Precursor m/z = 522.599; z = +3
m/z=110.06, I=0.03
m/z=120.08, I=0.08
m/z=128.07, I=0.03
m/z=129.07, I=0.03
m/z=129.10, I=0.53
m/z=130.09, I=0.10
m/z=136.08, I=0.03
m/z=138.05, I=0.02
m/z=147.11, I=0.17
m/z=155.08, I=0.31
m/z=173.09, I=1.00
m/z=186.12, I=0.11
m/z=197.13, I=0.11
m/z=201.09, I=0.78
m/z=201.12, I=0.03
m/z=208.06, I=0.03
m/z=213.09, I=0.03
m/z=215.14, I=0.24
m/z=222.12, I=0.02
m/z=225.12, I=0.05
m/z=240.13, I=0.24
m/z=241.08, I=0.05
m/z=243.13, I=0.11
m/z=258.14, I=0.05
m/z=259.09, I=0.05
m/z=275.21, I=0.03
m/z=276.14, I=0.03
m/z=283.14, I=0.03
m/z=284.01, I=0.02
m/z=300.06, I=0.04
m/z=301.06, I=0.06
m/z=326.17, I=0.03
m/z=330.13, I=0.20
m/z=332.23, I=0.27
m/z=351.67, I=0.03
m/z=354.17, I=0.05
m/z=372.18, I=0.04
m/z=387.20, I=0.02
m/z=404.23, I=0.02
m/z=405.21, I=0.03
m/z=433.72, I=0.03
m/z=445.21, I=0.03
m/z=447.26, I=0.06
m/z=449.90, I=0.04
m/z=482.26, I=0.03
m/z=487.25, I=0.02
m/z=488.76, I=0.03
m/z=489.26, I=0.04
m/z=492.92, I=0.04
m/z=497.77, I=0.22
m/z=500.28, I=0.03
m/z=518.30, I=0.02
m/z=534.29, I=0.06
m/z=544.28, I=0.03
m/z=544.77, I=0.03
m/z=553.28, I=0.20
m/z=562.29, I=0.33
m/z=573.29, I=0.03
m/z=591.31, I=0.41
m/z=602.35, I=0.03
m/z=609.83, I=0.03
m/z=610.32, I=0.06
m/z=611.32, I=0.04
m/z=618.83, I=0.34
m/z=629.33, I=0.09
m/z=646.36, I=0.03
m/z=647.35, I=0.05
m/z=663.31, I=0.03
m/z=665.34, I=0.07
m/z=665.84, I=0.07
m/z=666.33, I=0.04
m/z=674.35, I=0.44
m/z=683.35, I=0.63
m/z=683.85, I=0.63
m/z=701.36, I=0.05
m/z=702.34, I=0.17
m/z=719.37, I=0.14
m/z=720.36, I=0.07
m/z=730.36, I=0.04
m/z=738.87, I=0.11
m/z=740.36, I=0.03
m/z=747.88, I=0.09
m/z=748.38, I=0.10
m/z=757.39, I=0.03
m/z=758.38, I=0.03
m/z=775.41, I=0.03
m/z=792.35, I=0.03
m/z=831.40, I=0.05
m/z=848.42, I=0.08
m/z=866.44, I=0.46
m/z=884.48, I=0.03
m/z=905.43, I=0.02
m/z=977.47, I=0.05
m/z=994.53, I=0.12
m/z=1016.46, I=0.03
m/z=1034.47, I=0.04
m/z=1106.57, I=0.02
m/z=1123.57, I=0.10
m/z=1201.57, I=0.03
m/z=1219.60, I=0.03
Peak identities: [(120.08, "imm(F)"), (129.10, "y1-H2O+"), (130.09, "y1-NH3+"), (147.11, "y1+"), (173.09, "a2+"), (186.12, "int(GK)"), (201.09, "b2+"), (215.14, "int(EI-CO)"), (225.12, "int(EI-H2O)"), (240.13, "int(EK-H2O)"), (241.08, "int(EE-H2O)"), (243.13, "int(EI)"), (258.14, "int(EK)"), (259.09, "int(EE)"), (275.21, "y2+"), (276.14, "int(FQ)"), (330.13, "b3+"), (332.23, "y3+"), (351.67, "y7-NH3++"), (354.17, "int(EEI-H2O)"), (372.18, "int(EEI)"), (387.20, "int(EKF-H2O)"), (404.23, "int(KFQ)"), (405.21, "int(EKF)"), (433.72, "y8++"), (447.26, "y4+"), (488.76, "y9-H2O++"), (489.26, "y9-NH3++"), (497.77, "y9++"), (518.30, "int(IEKF)"), (534.29, "y5+"), (553.28, "y10-H2O++"), (562.29, "y10++"), (591.31, "y6+"), (609.83, "y11-H2O++"), (610.32, "y11-NH3++"), (618.83, "y11++"), (674.35, "y12-H2O++"), (683.35, "y12++"), (683.85, "y12++ M+1"), (701.36, "y7-H2O+"), (702.34, "y7-NH3+"), (719.37, "y7+"), (738.87, "y13-H2O++"), (747.88, "y13++"), (748.38, "y13++ M+1"), (848.42, "y8-H2O+"), (866.44, "y8+"), (994.53, "y9+"), (1123.57, "y10+")]
Interpretation: AEEIEKFQGSDGKK
Match confidence: 0.99
Modified residues: none | Calculated monoisotopic mass: 1564.7733 Da | Share of listed intensity explained: 81% | Backbone bonds with an ion: 13 of 13 | Protein match: KH domain-containing, RNA-binding, signal transduction-associated protein 2 (KHDRBS2, Q5VWX1) | Residues: 29-42 | Observed mass: 1564.775 Da | Order not shown by the fragments: none

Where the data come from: The sample is from Homo sapiens. The experiment used HCD for fragmentation.